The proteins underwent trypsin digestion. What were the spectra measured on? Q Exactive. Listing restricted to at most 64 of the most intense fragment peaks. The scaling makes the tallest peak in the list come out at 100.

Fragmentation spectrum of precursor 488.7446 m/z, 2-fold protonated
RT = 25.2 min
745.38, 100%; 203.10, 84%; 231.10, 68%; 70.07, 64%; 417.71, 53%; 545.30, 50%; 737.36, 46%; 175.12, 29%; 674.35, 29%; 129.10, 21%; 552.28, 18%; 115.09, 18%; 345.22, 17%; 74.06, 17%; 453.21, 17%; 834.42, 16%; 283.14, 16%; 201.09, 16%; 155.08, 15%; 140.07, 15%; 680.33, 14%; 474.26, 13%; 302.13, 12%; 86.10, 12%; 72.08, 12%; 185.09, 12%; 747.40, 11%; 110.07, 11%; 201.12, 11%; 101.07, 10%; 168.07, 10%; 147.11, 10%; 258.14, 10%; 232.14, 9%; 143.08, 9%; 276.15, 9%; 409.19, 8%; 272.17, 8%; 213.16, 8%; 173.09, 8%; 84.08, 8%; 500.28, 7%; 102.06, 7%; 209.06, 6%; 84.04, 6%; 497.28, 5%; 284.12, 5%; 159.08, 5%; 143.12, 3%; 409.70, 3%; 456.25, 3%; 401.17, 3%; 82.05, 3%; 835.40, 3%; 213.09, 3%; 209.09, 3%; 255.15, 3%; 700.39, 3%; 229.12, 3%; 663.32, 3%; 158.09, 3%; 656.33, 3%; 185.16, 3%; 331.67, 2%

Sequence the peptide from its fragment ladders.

With m/z 488.7446 and charge 2+, the precursor has a neutral mass of 975.475 Da.

y ions: C-terminus first, starting mass water plus a proton (19.018):
y1 175.12: +156.10 = R
y3 453.21: +278.09 = a gap that could be D + Y, or F + M, or M + M(+15.99)
y4 552.28: +99.07 = V
y5 680.33: +128.05 = Q
y6 737.36: +57.03 = G
y7 834.42: +97.06 = P
Delta (MH+ - last y): 142.06 = a mass that would fit A + A

Reading, N- to C-terminus: [142.06]PGQV[278.09]R (unresolved stretches are given as masses).

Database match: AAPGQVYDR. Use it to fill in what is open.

142.06 = AA (calculated 142.074)
278.09 = YD (calculated 278.090)
Its calculated mass is 975.477 Da, and the precursor gives 975.475.

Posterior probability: 95%
Peak annotations:
70.07  imm. P
72.08  imm. V
84.04  imm. Q-NH3
101.07  imm. Q
115.09  a2
143.08  b2
158.09  y1-NH3
175.12  y1
283.14  internal PGQ
331.67  y5-H2O++
409.19  y7-NH3++
417.71  y7++
453.21  y3
552.28  y4
680.33  y5
737.36  y6
834.42  y7
Likely co-fragmented peptide: TEAEAEIGR [z=2] - b2 231.10, y2 232.14, b3 302.13, y3 345.22, y4 474.26, y5 545.30, y6 674.35, y7 745.38